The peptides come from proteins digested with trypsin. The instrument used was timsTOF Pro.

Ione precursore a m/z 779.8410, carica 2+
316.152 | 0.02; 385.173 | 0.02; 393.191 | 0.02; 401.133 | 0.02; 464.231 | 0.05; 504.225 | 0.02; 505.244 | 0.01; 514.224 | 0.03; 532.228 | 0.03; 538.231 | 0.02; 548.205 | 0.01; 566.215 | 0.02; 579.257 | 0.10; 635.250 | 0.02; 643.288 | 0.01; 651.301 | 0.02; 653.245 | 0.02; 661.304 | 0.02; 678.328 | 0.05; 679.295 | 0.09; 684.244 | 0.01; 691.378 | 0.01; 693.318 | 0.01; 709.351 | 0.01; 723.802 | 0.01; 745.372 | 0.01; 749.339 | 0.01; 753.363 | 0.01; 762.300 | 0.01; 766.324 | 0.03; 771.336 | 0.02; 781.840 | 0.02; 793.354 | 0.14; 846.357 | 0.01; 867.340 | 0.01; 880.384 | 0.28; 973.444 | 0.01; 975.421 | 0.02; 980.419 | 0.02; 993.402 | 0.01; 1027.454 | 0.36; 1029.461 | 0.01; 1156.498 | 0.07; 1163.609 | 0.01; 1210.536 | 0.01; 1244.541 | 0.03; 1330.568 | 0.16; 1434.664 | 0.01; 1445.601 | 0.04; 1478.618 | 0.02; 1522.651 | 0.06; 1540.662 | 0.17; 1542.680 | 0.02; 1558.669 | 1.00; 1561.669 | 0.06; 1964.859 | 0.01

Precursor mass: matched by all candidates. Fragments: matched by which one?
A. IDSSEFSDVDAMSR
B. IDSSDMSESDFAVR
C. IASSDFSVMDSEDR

Candidate A.

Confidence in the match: 0.99
Marked peaks:
b3	316.152
b4-H2O	385.173
y3	393.191
y4	464.231
y9(2+)	514.224
b5	532.228
y5	579.257
a6	651.301
y6-NH3	661.304
y6	678.328
b6	679.295
b7	766.324
precursor-NH3(2+)	771.336
y7	793.354
y8	880.384
b9	980.419
y9	1027.454
y10	1156.498
y12	1330.568
y13	1445.601
precursor	1558.669